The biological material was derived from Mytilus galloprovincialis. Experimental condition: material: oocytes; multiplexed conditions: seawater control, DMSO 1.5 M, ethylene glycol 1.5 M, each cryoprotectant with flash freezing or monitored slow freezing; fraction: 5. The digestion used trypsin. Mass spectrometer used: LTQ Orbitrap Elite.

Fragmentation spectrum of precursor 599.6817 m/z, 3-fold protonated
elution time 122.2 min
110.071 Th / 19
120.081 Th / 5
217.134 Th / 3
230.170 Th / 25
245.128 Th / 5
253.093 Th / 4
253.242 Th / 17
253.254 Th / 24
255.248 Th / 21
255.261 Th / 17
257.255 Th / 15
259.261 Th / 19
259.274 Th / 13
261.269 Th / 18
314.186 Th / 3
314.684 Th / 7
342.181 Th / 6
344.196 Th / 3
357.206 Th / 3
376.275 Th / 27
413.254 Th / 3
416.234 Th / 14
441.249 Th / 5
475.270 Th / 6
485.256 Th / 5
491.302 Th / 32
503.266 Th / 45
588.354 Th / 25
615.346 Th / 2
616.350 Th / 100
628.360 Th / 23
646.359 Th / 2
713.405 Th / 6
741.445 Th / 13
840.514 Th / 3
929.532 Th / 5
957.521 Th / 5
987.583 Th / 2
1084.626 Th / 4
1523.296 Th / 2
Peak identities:
376.275	y1 +K(+229.16)
491.302	y2 +D
628.360	y3 +H
314.684	y3^2
741.445	y4 +L
840.514	y5 +V
987.583	y6 +F
1084.626	y7 +P
416.234	b2 +(+229.16)-AD
503.266	b3 +S
616.350	b4 +L
713.405	b5 +P
957.521	b7 +PF
485.256	b3-H2O
475.270	a3
588.354	a4
929.532	a7
217.134	int. PF-CO
245.128	int. PF
253.093	int. HD
342.181	int. PPF
344.196	int. PFV
441.249	int. PPFV
110.071	immonium H
120.081	immonium F
230.170	whole tag
Ranking:
  (+229.16)-ADSLPPFVLHDK(+229.16) 0.99
Modifications: a TMT 6/10/11-plex tag on the N-terminus and a TMT 6/10/11-plex tag on K12 | Error: -0.3 ppm | Intensity explained: 71% | Protein: Prenylcysteine oxidase / farnesylcysteine lyase (MGAL_10B029304, A0A8B6ET55) | Residues: 424-435 | Species: Mytilus galloprovincialis